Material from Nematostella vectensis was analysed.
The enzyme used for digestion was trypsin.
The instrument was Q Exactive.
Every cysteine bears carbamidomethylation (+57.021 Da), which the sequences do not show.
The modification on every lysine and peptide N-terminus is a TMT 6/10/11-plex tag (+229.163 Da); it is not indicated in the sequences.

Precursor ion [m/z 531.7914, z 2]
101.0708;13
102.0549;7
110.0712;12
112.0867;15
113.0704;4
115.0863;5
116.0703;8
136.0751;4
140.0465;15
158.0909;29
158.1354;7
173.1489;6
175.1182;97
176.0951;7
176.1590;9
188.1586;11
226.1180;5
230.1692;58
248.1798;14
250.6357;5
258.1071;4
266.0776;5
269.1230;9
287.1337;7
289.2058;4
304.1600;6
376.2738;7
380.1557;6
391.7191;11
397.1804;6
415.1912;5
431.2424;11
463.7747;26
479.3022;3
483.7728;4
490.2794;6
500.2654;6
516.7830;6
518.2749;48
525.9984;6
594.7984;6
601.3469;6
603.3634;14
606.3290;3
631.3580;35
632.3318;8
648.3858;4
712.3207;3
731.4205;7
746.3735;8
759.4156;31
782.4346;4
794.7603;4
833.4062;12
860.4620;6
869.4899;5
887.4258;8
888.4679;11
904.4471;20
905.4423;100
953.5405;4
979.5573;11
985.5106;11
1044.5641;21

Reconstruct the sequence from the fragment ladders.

The 2+ precursor ion, m/z 531.7914, has neutral mass 1061.568 Da.

y ladder, starting at 19.018 for water plus a proton, read from the C-terminus:
y1 175.1182: +156.1004 = R
y2 304.1600: +129.0418 = E
y 632.3318: +328.1718 = a gap (residues unknown)
y 746.3735: +114.0417 = N
From the final y ion to the full peptide (MH+): 316.20 = S with the terminal +229.16

b series from the N-terminal end, starting value H+ (1.007):
b2 431.2424: +430.2351 = possibly N + S, after taking off the terminal +229.16
b3 518.2749: +87.0325 = S
b4 631.3580: +113.0831 = L/I
b5 759.4156: +128.0576 = Q
From the last b ion up to MH+ less water: 285.15 = possibly E + R, or V + W

The peptide matched here is SNSLQER; its mass is calculated as 1061.567 Da. The mass differences alone cannot distinguish L from I.

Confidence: secure
Assigned peaks: 101.0708 [Q immonium], 102.0549 [E immonium], 112.0867 [R-NH3 immonium], 158.0909 [y1-NH3], 175.1182 [y1], 230.1692 [cleaved tag], 287.1337 [y2-NH3], 289.2058 [a1], 304.1600 [y2], 415.1912 [y3-NH3], 431.2424 [b2], 490.2794 [a3], 500.2654 [b3-H2O], 518.2749 [b3], 603.3634 [a4], 631.3580 [b4], 632.3318 [y5], 731.4205 [a5], 746.3735 [y6], 759.4156 [b5]